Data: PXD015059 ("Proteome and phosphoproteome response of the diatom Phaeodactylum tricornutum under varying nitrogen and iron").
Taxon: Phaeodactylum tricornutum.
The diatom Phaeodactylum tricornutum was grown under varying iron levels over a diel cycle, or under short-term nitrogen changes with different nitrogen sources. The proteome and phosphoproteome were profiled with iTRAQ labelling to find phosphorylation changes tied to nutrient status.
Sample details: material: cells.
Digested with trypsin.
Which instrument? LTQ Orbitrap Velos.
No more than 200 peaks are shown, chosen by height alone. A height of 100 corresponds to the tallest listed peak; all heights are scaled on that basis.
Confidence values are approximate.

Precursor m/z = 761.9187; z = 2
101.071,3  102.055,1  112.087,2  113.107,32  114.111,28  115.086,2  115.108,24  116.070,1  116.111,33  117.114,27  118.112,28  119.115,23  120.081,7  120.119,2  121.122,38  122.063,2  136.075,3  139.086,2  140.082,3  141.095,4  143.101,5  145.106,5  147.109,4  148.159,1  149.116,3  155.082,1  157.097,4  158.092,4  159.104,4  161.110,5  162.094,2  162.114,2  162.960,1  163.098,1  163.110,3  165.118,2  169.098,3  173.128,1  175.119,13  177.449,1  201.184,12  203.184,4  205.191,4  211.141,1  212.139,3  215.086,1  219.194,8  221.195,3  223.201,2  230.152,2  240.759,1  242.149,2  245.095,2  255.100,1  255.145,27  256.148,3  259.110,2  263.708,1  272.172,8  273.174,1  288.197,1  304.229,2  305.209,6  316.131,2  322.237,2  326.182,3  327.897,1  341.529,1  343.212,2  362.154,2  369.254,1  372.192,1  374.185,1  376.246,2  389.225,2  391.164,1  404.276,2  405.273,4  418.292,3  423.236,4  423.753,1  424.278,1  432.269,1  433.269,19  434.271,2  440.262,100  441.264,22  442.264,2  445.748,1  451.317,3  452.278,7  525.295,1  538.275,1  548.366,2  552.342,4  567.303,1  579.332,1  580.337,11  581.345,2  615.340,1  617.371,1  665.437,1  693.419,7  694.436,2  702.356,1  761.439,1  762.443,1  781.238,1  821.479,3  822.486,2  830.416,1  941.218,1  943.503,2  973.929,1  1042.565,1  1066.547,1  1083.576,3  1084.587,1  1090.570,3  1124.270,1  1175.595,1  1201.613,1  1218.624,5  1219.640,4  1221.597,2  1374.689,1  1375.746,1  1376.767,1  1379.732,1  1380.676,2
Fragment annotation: 175.119: y1, 272.172: y2, 343.212: y3, 440.262: y4, 702.356: y6, 830.416: y7, 943.503: y8, 1090.570: y9, 433.269: b1, 580.337: b2, 693.419: b3, 821.479: b4, 1083.576: b6, 158.092: y1-17, 255.145: y2-17, 326.182: y3-17, 423.236: y4-17, 1066.547: b6-17, 405.273: a1, 552.342: a2, 665.437: a3, 169.098: int(PA), 242.149: int(LQ), 391.164: int(QFD), 101.071: Q immonium, 112.087: R-17 immonium, 113.107: tag reporter, 114.111: tag reporter, 115.108: tag reporter, 116.111: tag reporter, 117.114: tag reporter, 118.112: tag reporter, 119.115: tag reporter, 120.119: tag reporter, 121.122: tag reporter, 256.148: y2-17 isotope, 273.174: y2 isotope, 434.271: b1 isotope, 441.264: y4 isotope, 442.264: y4 2nd isotope, 581.345: b2 isotope, 822.486: b4 isotope, 1084.587: b6 isotope
Peptide: (itraq8)-QFLQFDPAPR
Conf.: 99%
PTMs: an iTRAQ 8-plex tag on the N-terminus
Precursor error: -1.2 ppm
Matched intensity: 72%
Cleavages seen: 8 of 9
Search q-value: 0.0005
Taxon: Phaeodactylum tricornutum
Precursor neutral mass: 1521.823 Da